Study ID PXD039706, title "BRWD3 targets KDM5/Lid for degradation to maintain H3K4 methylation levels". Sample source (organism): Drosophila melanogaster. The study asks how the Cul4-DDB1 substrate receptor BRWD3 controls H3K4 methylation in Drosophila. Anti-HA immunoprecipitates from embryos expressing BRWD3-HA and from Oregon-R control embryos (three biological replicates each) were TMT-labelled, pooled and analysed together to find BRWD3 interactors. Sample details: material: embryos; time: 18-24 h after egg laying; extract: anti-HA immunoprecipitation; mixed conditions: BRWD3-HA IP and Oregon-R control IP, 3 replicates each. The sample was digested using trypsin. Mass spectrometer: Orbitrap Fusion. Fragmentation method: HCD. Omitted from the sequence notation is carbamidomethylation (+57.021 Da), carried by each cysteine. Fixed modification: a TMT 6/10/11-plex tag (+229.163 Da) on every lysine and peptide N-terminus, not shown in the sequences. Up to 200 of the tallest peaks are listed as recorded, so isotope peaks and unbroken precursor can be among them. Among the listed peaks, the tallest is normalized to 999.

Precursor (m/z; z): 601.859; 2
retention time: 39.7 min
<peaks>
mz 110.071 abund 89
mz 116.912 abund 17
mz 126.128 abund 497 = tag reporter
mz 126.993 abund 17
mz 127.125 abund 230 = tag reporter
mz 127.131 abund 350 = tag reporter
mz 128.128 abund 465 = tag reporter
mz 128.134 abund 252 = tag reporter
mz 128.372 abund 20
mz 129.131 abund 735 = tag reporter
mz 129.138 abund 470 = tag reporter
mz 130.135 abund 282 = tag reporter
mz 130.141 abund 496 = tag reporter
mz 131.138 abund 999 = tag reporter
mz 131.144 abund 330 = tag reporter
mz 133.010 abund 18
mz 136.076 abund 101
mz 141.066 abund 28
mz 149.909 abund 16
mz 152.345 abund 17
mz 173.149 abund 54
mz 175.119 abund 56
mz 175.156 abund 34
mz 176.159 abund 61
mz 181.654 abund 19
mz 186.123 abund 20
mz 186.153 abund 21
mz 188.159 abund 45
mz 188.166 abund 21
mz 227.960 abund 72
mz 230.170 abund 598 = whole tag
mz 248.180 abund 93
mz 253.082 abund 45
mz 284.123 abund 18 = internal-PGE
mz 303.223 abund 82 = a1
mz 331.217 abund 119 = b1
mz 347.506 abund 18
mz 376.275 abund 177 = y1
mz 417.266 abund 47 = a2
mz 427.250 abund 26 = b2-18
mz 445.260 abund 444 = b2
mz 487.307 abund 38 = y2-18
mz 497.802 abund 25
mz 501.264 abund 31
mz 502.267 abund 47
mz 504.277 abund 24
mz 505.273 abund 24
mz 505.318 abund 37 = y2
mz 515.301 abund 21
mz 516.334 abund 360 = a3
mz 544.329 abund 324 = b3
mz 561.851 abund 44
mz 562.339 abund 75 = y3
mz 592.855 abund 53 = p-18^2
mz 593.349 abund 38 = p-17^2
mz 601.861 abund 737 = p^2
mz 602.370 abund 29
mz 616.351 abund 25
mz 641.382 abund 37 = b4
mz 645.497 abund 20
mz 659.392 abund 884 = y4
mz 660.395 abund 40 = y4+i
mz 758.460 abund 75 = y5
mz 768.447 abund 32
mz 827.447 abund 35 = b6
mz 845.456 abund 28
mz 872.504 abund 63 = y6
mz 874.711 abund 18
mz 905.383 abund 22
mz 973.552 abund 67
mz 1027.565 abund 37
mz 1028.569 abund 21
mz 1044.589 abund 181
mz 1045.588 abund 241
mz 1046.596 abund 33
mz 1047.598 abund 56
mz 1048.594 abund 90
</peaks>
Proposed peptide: TNVPGEK (prob. 0.99)
Modifications: only the fixed ones | Formula: C47[13C]8H93N11[15N]2O16 | Calculated monoisotopic mass: 1201.7072 Da | Explained intensity: 82% | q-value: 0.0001 | Protein: Aminopeptidase (superdeath, Q7KRW4) | Position in protein: 854-860 | Protein's organism: Drosophila melanogaster | Observed mass: 1201.703 Da | Order not shown by the fragments: none